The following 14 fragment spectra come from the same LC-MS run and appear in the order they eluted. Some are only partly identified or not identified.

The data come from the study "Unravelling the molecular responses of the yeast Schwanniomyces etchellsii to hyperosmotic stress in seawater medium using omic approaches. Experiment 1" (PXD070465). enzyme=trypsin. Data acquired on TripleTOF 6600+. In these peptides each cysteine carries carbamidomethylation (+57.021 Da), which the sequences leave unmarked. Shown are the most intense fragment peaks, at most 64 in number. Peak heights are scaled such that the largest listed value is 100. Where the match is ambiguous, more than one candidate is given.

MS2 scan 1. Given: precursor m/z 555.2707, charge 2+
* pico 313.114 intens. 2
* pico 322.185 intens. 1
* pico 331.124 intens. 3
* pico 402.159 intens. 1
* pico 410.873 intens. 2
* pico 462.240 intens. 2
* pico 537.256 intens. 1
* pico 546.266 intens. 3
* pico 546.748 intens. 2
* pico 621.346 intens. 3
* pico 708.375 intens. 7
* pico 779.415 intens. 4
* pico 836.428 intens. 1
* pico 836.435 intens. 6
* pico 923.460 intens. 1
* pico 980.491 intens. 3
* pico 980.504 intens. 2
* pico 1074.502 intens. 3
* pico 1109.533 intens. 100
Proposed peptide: [Acetyl]-SGSGASGNKFR, probability 99%
Modified residues: acetylation on the N-terminus | Elemental formula: C45H72N16O17
Matched peaks: prec = 1109.533 | y6 = 708.375 | y8 = 836.435 | y7 = 779.415 | y5 = 621.346 | prec-H2O^2 = 546.266 | y10 = 980.491 | b4 = 331.124 | prec-NH3^2 = 546.748 | b4-H2O = 313.114 | y9^2 = 462.240 | b5 = 402.159 | y2 = 322.185 | y9 = 923.460

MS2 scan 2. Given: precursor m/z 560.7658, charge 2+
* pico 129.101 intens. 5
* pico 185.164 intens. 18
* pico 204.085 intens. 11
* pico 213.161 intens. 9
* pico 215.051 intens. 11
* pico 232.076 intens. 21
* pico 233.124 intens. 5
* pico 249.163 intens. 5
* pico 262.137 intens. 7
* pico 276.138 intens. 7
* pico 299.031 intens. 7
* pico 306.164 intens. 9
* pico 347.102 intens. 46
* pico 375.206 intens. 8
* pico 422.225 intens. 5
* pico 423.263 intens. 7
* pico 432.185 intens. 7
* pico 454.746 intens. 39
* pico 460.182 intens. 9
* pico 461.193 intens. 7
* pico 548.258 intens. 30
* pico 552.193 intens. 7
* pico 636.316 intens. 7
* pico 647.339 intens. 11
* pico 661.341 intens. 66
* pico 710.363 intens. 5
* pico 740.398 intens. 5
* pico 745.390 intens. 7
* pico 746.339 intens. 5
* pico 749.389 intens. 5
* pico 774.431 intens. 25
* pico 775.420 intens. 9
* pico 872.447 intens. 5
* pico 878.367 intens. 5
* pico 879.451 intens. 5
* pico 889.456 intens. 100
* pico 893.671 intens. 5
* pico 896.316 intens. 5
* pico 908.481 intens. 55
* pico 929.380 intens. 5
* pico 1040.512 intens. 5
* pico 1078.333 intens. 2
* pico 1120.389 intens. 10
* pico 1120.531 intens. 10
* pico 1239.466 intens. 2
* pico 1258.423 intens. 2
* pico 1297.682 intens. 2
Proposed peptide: ACDIINQMR, probability 99%
Modified residues: only the fixed ones | Elemental formula: C44H77N15O15S2
Matched peaks: y7 = 889.456 | y5 = 661.341 | b3 = 347.102 | y4 = 548.258 | y6 = 774.431 | b2 = 232.076 | y2 = 306.164 | b4 = 460.182 | y7-NH3 = 872.447 | b8-NH3 = 929.380

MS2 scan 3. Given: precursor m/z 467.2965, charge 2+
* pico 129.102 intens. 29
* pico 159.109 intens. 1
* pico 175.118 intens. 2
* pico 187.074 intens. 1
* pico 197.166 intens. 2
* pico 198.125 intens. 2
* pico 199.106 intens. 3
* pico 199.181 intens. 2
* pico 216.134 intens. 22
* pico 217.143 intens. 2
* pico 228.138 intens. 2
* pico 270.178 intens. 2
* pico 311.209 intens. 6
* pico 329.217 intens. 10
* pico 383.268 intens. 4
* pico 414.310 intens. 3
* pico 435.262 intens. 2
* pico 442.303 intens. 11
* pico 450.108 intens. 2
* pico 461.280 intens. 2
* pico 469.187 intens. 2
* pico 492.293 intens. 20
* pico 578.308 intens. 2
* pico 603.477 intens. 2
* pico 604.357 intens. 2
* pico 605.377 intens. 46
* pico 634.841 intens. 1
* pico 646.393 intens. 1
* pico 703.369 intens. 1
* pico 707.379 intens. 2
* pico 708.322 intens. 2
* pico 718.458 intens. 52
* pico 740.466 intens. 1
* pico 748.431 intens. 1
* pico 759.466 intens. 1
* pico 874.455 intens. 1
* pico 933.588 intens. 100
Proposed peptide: SKIIGFIR, probability 99%
Modified residues: none | Elemental formula: C44H76N12O10
Matched peaks: prec = 933.588 | y6 = 718.458 | y5 = 605.377 | b2 = 216.134 | y4 = 492.293 | b4 = 442.303 | b3 = 329.217 | b3-H2O = 311.209 | b2-NH3 = 199.106 | y1 = 175.118 | b2-H2O = 198.125 | b6 = 646.393 | b7 = 759.466

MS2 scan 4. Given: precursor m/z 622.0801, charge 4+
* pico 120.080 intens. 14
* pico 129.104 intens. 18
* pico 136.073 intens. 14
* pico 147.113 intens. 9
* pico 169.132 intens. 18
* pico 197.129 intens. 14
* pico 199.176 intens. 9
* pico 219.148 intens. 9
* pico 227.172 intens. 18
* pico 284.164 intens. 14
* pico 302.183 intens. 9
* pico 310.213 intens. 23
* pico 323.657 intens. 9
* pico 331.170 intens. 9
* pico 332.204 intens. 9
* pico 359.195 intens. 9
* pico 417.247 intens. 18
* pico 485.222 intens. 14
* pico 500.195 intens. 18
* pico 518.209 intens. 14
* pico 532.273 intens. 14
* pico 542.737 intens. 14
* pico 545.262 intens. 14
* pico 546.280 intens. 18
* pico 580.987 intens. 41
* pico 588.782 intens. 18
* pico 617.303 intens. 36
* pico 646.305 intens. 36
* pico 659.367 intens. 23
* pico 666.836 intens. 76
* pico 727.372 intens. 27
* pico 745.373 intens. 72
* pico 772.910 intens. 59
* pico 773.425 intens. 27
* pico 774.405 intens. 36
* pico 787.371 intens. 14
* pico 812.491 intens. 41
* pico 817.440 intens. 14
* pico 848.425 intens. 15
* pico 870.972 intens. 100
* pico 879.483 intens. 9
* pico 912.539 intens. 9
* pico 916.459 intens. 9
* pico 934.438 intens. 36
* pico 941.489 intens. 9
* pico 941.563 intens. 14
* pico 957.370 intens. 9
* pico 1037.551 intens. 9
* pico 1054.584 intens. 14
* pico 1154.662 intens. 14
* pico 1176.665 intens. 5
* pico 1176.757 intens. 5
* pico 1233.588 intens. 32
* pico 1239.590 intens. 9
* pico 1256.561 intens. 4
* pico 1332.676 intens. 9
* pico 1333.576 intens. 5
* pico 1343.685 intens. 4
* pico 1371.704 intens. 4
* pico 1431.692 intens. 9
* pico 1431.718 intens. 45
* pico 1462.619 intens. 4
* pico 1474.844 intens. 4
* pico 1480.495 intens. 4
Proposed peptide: VKDSDTVPVLVVGNKCDLEIER, probability 99%
Modified residues: only the fixed ones | Elemental formula: C106H181N29O37S
Matched peaks: y15^2 = 870.972 | y11^2 = 666.836 | b7 = 745.373 | y13^2 = 772.910 | y12 = 1431.718 | y15^3 = 580.987 | y7 = 934.438 | y10^2 = 617.303 | y6 = 774.405 | b6 = 646.305 | y10 = 1233.588 | b7-H2O = 727.372 | internal PVL = 310.213 | y5 = 659.367 | y4 = 546.280 | y3 = 417.247 | y9^2 = 588.782 | internal VP = 197.129 | b5 = 545.262 | b10 = 1054.584 | b9 = 941.489 | b6^2 = 323.657 | b10-NH3 = 1037.551 | y11 = 1332.676

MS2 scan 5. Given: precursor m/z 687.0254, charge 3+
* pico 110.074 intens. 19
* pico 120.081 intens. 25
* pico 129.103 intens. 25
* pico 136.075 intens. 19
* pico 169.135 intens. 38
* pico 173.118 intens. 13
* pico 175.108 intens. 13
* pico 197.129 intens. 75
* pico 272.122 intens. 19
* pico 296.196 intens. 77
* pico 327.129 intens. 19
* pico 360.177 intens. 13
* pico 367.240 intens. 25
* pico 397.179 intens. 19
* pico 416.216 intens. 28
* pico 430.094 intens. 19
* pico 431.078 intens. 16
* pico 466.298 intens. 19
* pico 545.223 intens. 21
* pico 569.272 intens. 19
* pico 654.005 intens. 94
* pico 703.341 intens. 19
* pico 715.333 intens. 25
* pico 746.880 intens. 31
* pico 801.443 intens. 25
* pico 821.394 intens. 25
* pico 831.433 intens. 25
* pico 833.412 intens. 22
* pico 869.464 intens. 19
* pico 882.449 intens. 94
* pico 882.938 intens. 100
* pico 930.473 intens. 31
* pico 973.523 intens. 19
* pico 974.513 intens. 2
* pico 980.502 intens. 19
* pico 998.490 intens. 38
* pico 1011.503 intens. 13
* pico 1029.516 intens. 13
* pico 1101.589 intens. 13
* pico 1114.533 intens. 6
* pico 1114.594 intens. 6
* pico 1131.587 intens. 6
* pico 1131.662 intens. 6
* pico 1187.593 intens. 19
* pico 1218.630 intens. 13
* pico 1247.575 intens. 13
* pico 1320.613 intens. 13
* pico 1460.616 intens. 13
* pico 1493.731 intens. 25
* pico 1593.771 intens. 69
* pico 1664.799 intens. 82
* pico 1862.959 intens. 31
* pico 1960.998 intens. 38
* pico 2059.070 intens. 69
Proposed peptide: VPVVATSGMSSLEGHFIATR, probability 90%
Modified residues: none | Elemental formula: C90H147N25O28S
Matched peaks: y19^3 = 654.005 | y17^2 = 882.449 | y16 = 1664.799 | b3 = 296.196 | b2 = 197.129 | y15 = 1593.771 | prec = 2059.070 | a2 = 169.135 | b11-H2O = 998.490 | y8 = 930.473 | y18 = 1862.959 | immonium F = 120.081 | y7 = 801.443 | b5 = 466.298 | y13^2 = 703.341 | y19^2 = 980.502

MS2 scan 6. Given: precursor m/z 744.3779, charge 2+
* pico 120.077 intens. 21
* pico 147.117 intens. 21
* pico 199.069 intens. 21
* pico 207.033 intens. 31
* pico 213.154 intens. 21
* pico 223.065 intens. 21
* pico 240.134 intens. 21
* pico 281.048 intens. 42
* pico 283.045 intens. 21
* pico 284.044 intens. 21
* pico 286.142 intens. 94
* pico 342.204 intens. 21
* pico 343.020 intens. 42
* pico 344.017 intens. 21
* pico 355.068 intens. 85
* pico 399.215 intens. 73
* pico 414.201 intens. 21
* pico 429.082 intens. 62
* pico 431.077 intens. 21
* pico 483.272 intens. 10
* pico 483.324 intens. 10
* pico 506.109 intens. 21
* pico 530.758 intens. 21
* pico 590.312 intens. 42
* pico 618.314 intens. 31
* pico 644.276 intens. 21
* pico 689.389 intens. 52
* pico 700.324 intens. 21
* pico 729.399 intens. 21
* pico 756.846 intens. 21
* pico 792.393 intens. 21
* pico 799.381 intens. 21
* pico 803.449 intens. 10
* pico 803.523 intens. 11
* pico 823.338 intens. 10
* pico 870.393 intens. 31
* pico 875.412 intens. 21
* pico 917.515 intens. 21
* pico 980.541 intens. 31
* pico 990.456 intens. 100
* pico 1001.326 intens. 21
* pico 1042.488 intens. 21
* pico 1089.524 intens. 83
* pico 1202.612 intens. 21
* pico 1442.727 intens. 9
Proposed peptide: DGLLVDWANTQQK, probability 90%
Modified residues: none | Elemental formula: C65H102N18O22
Matched peaks: y8 = 990.456 | b3 = 286.142 | y9 = 1089.524 | b4 = 399.215 | y5 = 618.314 | b7 = 799.381 | y10 = 1202.612

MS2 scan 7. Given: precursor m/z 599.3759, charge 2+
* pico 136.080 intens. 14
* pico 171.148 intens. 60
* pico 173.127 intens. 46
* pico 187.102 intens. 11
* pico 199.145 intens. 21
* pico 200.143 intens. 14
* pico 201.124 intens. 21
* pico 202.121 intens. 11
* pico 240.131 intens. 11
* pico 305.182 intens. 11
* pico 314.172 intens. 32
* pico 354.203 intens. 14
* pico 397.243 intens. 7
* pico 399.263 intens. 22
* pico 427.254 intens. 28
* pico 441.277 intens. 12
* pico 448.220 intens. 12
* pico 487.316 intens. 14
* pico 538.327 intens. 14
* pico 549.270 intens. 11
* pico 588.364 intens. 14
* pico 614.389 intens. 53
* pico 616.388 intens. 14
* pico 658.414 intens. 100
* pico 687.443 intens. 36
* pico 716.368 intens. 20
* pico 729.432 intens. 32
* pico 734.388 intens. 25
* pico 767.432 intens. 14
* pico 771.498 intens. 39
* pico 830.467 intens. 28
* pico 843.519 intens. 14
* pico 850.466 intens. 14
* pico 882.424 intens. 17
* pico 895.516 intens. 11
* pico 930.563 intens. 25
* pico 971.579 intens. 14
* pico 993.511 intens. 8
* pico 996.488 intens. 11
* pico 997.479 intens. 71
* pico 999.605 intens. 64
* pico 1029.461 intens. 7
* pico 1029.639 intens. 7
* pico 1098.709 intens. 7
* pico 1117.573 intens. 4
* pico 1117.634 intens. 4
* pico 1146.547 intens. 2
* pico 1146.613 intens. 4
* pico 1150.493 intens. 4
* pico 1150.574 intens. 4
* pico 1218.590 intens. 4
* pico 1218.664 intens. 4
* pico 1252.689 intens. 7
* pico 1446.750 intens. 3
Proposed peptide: VVDLIPTLISK, probability 90%
Modified residues: none | Elemental formula: C56H100N12O16
Matched peaks: y6 = 658.414 | y9 = 999.605 | a2 = 171.148 | y7 = 771.498 | b3 = 314.172 | b4 = 427.254 | a4 = 399.263 | b2 = 199.145
Probably mixed in: LVDVTQFPVFTTPM[Oxidation]GK (3+, m/z 599.31): y4 = 448.220 | y5 = 549.270 | y9 = 993.511 | b10 = 1146.613

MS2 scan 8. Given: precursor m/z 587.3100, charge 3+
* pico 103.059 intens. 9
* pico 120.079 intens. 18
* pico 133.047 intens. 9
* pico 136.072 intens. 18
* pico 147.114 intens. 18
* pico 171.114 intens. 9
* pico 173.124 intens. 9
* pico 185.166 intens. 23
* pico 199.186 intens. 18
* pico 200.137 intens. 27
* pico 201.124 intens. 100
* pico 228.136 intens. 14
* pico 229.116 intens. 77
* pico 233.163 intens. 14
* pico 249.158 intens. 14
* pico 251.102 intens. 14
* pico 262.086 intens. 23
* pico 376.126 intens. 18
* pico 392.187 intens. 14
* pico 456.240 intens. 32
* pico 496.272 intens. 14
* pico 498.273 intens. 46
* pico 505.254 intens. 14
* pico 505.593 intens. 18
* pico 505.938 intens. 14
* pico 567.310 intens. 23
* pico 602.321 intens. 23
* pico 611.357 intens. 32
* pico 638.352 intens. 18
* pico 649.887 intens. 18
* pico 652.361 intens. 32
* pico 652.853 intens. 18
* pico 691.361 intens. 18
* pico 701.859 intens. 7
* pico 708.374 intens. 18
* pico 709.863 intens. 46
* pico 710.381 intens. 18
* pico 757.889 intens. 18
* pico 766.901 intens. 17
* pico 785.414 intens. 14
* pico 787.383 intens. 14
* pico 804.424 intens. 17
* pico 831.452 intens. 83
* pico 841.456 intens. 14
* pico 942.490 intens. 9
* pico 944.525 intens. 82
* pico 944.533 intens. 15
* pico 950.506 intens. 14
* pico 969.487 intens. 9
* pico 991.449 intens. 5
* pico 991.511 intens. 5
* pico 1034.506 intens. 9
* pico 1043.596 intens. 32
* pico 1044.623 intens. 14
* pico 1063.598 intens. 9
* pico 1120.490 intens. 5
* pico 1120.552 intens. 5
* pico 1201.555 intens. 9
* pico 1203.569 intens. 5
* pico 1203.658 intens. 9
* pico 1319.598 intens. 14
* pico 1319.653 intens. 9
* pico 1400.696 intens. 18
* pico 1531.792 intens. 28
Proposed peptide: DLLNTCVLGYIHVSR, probability 99%
Modified residues: only the fixed ones | Elemental formula: C77H126N22O23S
Matched peaks: a2 = 201.124 | y7 = 831.452 | b2 = 229.116 | y4 = 498.273 | y12^2 = 709.863 | b4 = 456.240 | y5 = 611.357 | y9 = 1043.596 | y13 = 1531.792 | internal TC = 262.086 | y10^2 = 602.321 | internal NTC = 376.126 | y11^2 = 652.853 | b12-H2O^2 = 691.361 | y13-NH3^2 = 757.889 | y12-H2O = 1400.696 | y8 = 944.533 | b9-NH3 = 969.487

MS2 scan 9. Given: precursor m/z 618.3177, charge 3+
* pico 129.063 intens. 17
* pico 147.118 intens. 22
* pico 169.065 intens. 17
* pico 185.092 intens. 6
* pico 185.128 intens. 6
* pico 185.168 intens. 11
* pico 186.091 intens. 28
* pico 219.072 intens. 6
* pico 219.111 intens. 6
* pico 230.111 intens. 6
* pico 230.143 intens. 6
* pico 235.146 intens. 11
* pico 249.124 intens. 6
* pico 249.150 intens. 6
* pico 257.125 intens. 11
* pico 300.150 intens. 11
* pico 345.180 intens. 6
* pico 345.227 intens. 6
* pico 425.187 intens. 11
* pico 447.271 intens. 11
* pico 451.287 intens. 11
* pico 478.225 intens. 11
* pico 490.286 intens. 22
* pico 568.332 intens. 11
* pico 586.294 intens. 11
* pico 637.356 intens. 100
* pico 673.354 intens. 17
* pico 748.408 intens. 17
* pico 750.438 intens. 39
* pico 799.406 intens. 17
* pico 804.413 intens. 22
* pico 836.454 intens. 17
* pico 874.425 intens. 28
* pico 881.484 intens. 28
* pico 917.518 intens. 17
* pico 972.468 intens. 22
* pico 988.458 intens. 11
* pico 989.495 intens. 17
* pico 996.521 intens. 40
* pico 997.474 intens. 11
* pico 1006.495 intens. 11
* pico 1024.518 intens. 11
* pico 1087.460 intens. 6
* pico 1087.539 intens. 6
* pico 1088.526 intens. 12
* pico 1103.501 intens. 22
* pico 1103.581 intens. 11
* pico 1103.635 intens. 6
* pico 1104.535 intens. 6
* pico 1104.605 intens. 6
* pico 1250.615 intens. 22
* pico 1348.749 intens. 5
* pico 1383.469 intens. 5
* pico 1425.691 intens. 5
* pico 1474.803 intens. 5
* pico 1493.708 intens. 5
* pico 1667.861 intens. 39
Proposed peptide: GQATEKEIDMIFELTK, probability 90%
Modified residues: none | Elemental formula: C81H133N19O28S
Matched peaks: y5 = 637.356 | y8 = 996.521 | y14 = 1667.861 | y6 = 750.438 | y7 = 881.484 | y4 = 490.286 | b9 = 972.468 | b10 = 1103.501 | b3 = 257.125 | b9-NH3^2 = 478.225

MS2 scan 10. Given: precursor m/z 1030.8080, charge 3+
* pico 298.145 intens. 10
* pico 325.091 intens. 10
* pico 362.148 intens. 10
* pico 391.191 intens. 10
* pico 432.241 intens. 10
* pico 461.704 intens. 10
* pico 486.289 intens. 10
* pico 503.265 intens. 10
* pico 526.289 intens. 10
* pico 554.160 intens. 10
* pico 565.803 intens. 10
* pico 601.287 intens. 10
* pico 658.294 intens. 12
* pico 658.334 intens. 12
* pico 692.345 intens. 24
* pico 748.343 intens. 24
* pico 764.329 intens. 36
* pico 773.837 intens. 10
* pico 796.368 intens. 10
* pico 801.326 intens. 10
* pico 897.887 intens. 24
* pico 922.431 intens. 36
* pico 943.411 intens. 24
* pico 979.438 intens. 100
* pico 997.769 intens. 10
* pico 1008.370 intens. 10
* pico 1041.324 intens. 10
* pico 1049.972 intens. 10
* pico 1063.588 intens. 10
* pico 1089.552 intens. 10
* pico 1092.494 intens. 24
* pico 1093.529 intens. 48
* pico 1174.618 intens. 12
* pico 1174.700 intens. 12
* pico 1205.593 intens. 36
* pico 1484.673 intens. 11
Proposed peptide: VSGFLDEYKDDEIDCVLLGCAGMAGLDK, probability 60%
Matched peaks: y10 = 979.438 | y12 = 1205.593 | b7 = 748.343 | b16^2 = 943.411 | y11 = 1092.494 | b4 = 391.191 | y4 = 432.241 | y9^2 = 461.704 | b6-H2O = 601.287

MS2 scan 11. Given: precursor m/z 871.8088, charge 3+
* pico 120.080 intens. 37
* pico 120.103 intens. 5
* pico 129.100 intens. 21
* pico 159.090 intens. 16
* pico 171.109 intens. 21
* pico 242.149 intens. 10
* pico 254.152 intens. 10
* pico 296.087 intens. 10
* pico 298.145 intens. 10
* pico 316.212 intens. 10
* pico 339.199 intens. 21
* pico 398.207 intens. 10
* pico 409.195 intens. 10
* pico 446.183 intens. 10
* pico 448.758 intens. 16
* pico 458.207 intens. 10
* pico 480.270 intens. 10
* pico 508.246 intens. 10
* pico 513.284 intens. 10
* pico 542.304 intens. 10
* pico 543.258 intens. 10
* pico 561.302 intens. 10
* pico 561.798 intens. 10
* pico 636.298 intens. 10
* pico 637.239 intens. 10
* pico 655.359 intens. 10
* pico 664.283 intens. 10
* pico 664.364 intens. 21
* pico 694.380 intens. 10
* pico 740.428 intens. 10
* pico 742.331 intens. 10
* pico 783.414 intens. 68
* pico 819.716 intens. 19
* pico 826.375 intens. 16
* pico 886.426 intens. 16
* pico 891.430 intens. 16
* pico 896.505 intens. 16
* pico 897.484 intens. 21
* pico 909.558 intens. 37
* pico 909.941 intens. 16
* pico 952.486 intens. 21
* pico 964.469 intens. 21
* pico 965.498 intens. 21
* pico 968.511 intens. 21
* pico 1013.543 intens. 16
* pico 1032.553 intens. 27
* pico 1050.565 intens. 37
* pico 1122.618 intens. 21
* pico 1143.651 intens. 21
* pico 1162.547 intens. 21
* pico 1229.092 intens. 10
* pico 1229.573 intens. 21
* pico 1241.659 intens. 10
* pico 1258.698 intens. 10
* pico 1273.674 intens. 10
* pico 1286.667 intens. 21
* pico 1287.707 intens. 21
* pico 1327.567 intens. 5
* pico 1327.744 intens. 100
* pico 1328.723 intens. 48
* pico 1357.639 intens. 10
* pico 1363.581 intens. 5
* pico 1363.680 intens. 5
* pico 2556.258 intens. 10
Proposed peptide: LHFASVQIATAFPSSFPDVLGLPAK, probability 90%
Modified residues: none | Elemental formula: C124H189N29O33
Matched peaks: y13 = 1327.744 | b7 = 783.414 | immonium F = 120.080 | y9 = 909.558 | b10-H2O = 1050.565 | y11 = 1143.651 | b12 = 1286.667 | y13^2 = 664.364 | b11-NH3 = 1122.618 | b8^2 = 448.758 | b8 = 896.505 | b11-H2O^2 = 561.302 | b11-NH3^2 = 561.798 | b6 = 655.359 | y24-H2O^2 = 1241.659 | a12 = 1258.698

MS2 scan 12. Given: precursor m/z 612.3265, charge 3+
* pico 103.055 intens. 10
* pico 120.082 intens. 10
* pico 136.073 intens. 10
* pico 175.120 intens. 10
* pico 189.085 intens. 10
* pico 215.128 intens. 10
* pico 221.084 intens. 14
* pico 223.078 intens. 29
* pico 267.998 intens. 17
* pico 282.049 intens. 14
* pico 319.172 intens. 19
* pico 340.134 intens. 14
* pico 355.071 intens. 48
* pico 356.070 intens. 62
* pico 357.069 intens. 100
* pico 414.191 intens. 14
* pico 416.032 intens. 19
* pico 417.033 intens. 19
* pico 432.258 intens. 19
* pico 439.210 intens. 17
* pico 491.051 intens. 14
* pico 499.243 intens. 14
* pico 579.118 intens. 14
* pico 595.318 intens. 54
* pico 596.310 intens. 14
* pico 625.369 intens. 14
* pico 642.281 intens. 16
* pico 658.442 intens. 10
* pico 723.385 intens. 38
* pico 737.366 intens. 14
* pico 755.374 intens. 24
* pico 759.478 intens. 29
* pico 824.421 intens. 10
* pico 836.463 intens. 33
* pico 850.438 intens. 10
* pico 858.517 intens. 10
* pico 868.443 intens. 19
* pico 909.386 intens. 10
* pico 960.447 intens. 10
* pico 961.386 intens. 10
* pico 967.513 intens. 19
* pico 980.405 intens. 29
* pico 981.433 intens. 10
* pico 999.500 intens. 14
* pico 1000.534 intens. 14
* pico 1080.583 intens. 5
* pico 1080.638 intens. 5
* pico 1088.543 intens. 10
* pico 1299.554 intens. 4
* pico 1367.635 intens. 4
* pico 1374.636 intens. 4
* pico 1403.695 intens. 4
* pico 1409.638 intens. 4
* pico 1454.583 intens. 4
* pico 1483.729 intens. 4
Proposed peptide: EPMVGQILMLQYLSGR, probability 90%
Modified residues: none | Elemental formula: C81H135N21O23S2
Matched peaks: y5 = 595.318 | y6 = 723.385 | y7 = 836.463 | b7 = 755.374 | y3 = 319.172 | y4 = 432.258 | b8 = 868.443 | y8 = 967.513 | b4-H2O = 439.210 | b6 = 642.281 | b3-H2O = 340.134 | b7-H2O = 737.366 | b9 = 999.500 | immonium Y = 136.073 | y1 = 175.120 | b8-H2O = 850.438 | y9 = 1080.583 | b12 = 1403.695

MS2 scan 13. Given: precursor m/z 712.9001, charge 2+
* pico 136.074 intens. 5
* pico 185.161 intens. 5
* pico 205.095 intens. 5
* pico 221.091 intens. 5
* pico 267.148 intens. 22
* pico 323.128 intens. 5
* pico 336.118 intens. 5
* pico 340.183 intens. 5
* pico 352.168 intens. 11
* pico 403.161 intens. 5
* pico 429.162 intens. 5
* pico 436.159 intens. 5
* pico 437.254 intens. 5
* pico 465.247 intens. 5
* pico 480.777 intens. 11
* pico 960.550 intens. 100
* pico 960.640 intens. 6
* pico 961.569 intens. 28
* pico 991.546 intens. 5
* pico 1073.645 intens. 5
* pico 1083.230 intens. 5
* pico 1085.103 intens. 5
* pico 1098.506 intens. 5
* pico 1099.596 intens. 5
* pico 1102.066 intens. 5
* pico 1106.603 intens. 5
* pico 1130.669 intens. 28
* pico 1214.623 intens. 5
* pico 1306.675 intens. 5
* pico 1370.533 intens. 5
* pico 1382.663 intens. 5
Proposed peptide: FFGLPLQIFNTK, probability 90%
Modified residues: none | Elemental formula: C71H105N15O16
Matched peaks: y8 = 960.550 | y10 = 1130.669 | a2 = 267.148 | b3 = 352.168 | y8^2 = 480.777 | a4 = 437.254 | b4 = 465.247 | y9 = 1073.645

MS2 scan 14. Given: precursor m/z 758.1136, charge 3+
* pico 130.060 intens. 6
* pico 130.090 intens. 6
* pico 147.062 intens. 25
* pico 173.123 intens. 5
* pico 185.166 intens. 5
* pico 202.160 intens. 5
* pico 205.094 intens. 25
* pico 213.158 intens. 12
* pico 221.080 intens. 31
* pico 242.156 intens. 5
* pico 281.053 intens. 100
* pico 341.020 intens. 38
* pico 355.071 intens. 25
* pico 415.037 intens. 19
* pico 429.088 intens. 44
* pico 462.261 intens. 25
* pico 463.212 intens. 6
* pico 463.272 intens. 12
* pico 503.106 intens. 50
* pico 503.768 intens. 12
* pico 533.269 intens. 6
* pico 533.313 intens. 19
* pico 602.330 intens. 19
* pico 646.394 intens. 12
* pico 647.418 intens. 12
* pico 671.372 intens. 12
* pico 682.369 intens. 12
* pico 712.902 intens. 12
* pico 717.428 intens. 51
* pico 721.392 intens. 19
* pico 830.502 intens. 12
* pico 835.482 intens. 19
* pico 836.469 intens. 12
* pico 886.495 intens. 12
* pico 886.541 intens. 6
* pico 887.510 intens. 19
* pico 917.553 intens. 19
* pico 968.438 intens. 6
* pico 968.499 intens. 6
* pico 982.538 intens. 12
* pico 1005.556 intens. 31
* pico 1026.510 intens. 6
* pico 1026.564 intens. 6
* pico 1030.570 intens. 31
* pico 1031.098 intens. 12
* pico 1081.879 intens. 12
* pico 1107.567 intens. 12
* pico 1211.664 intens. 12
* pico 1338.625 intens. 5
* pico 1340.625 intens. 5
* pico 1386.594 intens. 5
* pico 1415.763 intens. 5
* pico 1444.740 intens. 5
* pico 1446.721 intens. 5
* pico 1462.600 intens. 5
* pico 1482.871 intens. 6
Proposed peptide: IVPYVLEKLSNVSLALALSSR, probability 90%
Modified residues: none | Elemental formula: C104H178N26O30
Matched peaks: y7 = 717.428 | y4 = 462.261 | y5 = 533.313 | y9 = 917.553 | b2 = 213.158 | b8-NH3^2 = 463.272 | y6 = 646.394 | b13-H2O^2 = 712.902 | y8 = 830.502 | a2 = 185.166